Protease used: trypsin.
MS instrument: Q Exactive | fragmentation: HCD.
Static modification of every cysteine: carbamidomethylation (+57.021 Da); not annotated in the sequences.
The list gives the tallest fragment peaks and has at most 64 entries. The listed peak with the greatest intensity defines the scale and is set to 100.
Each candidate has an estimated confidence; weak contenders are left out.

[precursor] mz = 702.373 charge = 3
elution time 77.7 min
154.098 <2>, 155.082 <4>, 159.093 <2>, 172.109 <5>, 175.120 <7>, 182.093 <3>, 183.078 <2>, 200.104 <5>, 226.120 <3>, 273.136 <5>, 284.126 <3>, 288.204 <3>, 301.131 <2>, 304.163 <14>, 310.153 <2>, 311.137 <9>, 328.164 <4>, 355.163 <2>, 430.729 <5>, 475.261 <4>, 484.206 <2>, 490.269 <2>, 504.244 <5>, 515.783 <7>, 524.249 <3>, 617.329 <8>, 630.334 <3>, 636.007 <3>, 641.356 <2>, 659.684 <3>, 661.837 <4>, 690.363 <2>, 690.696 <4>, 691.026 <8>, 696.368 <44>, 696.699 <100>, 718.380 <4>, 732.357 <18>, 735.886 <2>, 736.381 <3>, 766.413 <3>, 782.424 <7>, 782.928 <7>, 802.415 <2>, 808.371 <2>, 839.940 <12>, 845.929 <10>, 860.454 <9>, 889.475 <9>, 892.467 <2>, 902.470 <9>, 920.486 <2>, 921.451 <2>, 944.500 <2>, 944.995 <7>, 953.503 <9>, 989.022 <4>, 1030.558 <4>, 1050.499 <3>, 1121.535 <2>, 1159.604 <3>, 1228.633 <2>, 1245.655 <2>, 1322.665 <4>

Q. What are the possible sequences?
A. QAQVDKLYEGLKDLAEER - near certain, 99%

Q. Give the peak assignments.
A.
  175.120 y1
  304.163 y2
  504.244 y4
  617.329 y5
  732.357 y6
  860.454 y7
  430.729 y7++
  1030.558 y9
  515.783 y9++
  1159.604 y10
  1322.665 y11
  661.837 y11++
  718.380 y12++
  782.424 y13++
  839.940 y14++
  889.475 y15++
  953.503 y16++
  636.007 y16+++
  989.022 y17++
  659.684 y17+++
  200.104 b2
  328.164 b3
  1245.655 b11
  944.500 y16-H2O++
  944.995 y16-NH3++
  182.093 b2-H2O
  183.078 b2-NH3
  310.153 b3-H2O
  311.137 b3-NH3
  524.249 b5-H2O
  766.413 b7-NH3
  1228.633 b11-NH3
  735.886 b13-H2O++
  736.381 b13-NH3++
  892.467 b16-H2O++
  172.109 a2
  696.368 precursor-H2O+++
  696.699 precursor-NH3+++
  782.928 y13++ M+1